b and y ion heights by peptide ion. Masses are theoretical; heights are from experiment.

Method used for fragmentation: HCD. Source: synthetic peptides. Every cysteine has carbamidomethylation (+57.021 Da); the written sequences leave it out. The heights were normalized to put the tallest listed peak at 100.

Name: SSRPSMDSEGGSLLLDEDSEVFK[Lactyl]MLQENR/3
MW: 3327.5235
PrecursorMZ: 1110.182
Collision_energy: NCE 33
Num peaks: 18
175.119 48 y1
289.162 30 y2
331.172 21 b3
418.204 25 y3
546.263 58 y4
659.347 54 y5
761.325 28 b7
790.388 72 y6
977.399 24 b9
990.504 68 y7
1137.572 100 y8
1178.474 34 b12
1236.641 39 y9
1291.558 43 b13
1404.642 25 b14
1452.715 31 y11
1520.692 40 b27++
1696.785 17 y13

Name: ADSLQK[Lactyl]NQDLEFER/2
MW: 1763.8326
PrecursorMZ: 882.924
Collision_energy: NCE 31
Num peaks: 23
175.119 49 y1
187.071 64 b2
274.103 59 b3
304.162 21 y2
387.187 21 b4
415.206 7 b7++
451.230 50 y3
515.246 15 b5
580.273 35 y4
593.291 3 b10++
625.804 6 y9++
689.833 1 y10++
693.357 43 y5
715.362 8 b6
731.346 2 b12++
808.384 33 y6
829.405 1 b7
936.442 31 y7
957.464 1 b8
1050.485 95 y8
1072.491 4 b9
1250.601 100 y9
1378.660 26 y10

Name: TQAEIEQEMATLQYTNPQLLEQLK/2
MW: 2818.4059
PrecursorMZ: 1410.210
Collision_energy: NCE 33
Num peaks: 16
147.113 14 y1
230.114 51 b2
260.197 16 y2
301.151 27 b3
430.193 46 b4
517.298 20 y4
543.277 20 b5
630.382 17 y5
672.320 17 b6
743.466 20 y6
929.421 32 b8
968.578 100 y8
1082.620 38 y9
1183.668 38 y10
1346.731 40 y11
1688.922 24 y14

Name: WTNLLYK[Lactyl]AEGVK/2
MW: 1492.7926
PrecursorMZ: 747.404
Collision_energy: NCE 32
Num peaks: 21
147.113 100 y1
246.181 2 y2
288.134 65 b2
303.203 9 y3
352.203 14 y6++
402.177 62 b3
432.245 49 y4
433.735 2 y7++
515.261 56 b4
654.364 4 y11++
674.351 11 b11++
703.398 34 y6
791.409 4 b6
866.462 89 y7
979.546 82 y8
991.525 7 b7
1092.630 6 y9
1191.604 9 b9
1206.673 66 y10
1307.721 33 y11
1347.694 10 b11